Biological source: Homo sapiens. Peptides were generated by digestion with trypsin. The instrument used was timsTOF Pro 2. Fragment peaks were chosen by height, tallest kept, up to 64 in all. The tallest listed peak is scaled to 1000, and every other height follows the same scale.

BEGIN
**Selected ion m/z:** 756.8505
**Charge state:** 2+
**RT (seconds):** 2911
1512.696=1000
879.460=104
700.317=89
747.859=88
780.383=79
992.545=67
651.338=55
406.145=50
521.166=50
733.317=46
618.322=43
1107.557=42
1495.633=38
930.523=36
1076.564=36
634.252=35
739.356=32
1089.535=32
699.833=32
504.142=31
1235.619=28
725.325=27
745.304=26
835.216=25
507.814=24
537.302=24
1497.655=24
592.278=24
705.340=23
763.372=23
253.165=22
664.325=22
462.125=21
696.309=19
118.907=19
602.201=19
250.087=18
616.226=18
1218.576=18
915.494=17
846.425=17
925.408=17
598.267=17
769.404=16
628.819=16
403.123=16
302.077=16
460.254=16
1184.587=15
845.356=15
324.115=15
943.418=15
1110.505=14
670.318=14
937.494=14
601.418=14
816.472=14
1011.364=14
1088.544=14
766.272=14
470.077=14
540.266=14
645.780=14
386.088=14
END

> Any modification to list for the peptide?
Yes, report dioxidation on M2.

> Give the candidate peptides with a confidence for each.
1) NM[Dioxidation]QDLVEDFKNK (90%)

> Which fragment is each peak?
250.087 a2+, 406.145 b3+, 504.142 b4-NH3+, 521.166 b4+, 618.322 y10++, 634.252 b5+, 651.338 y5+, 699.833 y11++, 733.317 b6+, 747.859 precursor-H2O++, 763.372 y6-NH3+, 780.383 y6+, 879.460 y7+, 992.545 y8+, 1107.557 y9+, 1218.576 y10-NH3+, 1235.619 y10+, 1512.696 precursor+

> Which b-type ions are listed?
b3, b4, b5 and b6.

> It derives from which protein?
Keratin, type II cytoskeletal 5 (KRT5, P13647), residues 246 to 257.